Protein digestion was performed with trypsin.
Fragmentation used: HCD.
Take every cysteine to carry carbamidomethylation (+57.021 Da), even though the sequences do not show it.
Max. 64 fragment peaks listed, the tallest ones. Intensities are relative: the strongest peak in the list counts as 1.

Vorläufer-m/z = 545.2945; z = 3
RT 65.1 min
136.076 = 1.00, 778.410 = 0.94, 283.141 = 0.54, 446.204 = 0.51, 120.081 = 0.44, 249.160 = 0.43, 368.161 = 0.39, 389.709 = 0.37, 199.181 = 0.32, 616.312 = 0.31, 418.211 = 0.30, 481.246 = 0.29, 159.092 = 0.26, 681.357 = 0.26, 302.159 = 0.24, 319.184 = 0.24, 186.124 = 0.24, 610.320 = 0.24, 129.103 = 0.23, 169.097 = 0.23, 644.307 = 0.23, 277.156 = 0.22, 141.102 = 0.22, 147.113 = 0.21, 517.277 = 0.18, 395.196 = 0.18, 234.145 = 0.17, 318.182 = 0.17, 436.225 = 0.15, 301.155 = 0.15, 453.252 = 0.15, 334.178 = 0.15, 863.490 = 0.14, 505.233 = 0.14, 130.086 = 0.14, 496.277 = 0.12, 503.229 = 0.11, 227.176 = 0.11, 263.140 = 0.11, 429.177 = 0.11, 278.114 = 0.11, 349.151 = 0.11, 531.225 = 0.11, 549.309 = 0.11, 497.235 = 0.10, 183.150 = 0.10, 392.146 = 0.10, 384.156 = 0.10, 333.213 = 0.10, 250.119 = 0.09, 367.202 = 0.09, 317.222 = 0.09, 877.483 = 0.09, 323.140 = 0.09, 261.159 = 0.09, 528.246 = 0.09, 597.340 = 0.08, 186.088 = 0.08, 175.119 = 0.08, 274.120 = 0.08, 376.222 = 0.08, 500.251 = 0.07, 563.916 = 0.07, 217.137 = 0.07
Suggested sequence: YIFGYIVPANYVSK (almost certain)
Modified residues: none; Chemical formula: C81H116N16O20; Theoretical neutral mass: 1632.8552 Da; Precursor error: +4.0 ppm; Intensity explained: 60%; Bonds covered: 11 of 13; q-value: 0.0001
Matched peaks:
120.081 → imm. F
129.103 → y1-H2O+
130.086 → y1-NH3+
136.076 → imm. Y
147.113 → y1+
234.145 → y2+
249.160 → a2+
277.156 → b2+
283.141 → int. PAN
318.182 → int. IFG
333.213 → y3+
334.178 → int. GYI
349.151 → int. ANY
368.161 → int. FGY
376.222 → int. YIV
389.709 → y7++
446.204 → int. PANY
453.252 → a4+
481.246 → b4+
496.277 → y4+
610.320 → y5+
616.312 → a5+
644.307 → b5+
681.357 → y6+
778.410 → y7+
877.483 → y8+